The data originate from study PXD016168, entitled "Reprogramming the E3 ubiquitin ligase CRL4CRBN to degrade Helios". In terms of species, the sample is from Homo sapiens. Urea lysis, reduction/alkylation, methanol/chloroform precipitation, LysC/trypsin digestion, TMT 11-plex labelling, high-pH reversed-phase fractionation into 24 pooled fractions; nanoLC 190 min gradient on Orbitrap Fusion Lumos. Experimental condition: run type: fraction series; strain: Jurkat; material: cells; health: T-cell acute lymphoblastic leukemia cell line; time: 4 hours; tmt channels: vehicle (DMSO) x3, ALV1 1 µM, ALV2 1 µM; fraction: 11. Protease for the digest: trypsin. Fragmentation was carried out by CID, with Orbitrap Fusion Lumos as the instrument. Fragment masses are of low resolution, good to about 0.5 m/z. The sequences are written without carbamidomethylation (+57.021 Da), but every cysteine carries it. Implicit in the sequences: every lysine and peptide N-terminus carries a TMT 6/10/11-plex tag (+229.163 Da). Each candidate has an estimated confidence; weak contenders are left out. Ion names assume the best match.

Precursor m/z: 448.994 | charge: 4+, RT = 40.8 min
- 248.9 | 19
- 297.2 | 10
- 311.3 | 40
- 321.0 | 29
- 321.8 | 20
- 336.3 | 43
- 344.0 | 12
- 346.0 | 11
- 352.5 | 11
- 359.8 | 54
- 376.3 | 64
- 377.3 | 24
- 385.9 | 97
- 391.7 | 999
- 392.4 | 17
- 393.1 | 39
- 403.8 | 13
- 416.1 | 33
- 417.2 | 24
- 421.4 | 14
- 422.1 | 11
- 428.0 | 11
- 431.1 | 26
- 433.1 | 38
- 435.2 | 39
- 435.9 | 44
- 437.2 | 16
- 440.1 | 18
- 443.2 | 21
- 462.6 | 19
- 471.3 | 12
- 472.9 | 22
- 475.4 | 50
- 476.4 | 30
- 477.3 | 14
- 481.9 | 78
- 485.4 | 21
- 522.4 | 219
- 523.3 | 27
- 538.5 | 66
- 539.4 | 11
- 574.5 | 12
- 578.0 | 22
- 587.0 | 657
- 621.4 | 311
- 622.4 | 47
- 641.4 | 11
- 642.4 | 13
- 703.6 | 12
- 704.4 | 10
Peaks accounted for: y10+++ 391.7 | y10++ 587.0 | b3+ 621.4 | b2+ 522.4 | y10-H2O+++ or y10-NH3+++ 385.9 | y8++ 481.9 | y9++ 538.5 | b3+ 13C 622.4 | b1+ 393.1 | b2+ 13C 523.3
Leading candidate: YEVPLETPHVHSR [fairly confident, 95%]
Elemental formula: C78[13C]4H126N21[15N]O23; Monoisotopic mass: 1791.9471 Da; Explained intensity: 73%; Backbone bonds with an ion: 5 of 12; Protein: Lysosomal alpha-glucosidase (GAA, P10253); Residues: 191-203; Protein's organism: Homo sapiens; Precursor neutral mass: 1791.947 Da